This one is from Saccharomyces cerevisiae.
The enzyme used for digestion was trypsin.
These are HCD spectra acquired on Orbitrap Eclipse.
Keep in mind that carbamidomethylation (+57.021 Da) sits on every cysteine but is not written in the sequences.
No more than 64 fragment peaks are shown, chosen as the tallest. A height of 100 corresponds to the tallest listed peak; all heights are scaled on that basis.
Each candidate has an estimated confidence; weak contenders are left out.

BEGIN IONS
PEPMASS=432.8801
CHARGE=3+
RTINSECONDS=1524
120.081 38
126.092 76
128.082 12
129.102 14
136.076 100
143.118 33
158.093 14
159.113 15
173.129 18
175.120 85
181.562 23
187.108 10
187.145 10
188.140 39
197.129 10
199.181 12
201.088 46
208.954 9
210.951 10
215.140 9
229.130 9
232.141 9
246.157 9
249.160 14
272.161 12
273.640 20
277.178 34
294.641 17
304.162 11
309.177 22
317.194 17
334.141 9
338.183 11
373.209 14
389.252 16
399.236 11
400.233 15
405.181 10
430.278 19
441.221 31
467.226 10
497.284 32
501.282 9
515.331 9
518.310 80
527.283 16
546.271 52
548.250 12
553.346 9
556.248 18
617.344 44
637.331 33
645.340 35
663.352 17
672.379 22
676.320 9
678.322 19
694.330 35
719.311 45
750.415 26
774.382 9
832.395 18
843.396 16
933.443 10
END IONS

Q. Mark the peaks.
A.
175.120	y1 +R
304.162	y2 +E
441.221	y3 +H
556.248	y4 +D
719.311	y5 +Y
832.395	y6 +I
933.443	y7 +T
467.226	y7²⁺
158.093	y1-NH3
249.160	a2
136.076	imm. Y

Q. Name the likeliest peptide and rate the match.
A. IYSTIYDHER
Confidence in the match: 99%